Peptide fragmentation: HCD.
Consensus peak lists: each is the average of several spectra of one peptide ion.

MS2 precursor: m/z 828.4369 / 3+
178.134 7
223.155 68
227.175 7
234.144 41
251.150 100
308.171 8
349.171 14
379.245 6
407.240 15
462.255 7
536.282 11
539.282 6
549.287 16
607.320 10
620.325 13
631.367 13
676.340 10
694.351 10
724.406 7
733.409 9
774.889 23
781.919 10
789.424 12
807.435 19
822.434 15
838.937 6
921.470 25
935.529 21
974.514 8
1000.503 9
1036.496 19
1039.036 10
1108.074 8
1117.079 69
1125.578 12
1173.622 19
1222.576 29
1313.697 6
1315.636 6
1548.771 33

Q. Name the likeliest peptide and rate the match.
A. HLGVEASLKPTKWDGMLASLDSK
Estimated confidence: confident

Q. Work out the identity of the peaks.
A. 251.15 -> b2; 1117.08 -> y21(2+); 223.16 -> a2; 234.14 -> y2; 1548.77 -> y14; 1222.58 -> y11; 921.47 -> y9; 774.89 -> y14(2+); 935.53 -> b9; 807.44 -> b8; 1036.50 -> y10; 1173.62 -> y22(2+); 549.29 -> y5; 407.24 -> b4; 822.43 -> precursor-18(3+); 349.17 -> y3; 631.37 -> b12(2+); 620.33 -> y6; 789.42 -> b8-18; 1125.58 -> b21(2+); 536.28 -> b5; 694.35 -> b7; 1039.04 -> y19(2+); 781.92 -> b14(2+); 607.32 -> b6; 676.34 -> b7-18; 733.41 -> y7; 308.17 -> b3; 974.51 -> y18(2+); 1108.07 -> y21-18(2+); 462.26 -> y4; 724.41 -> b13(2+); 838.94 -> y15(2+); 379.25 -> a4

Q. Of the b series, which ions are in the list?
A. b2, b3, b4, b5, b6, b7, b8, b9, b12, b13, b14 and b21.

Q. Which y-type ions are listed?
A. y2, y3, y4, y5, y6, y7, y9, y10, y11, y14, y15, y18, y19, y21 and y22.

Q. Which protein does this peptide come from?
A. L-cystine-binding protein TcyJ (tcyJ, P0AEM9), residues 77 to 99.

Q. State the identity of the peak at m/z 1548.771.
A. The annotation at m/z 1548.771 is y14, which stands for the last 14 residues (PTKWDGMLASLDSK), charge 1+.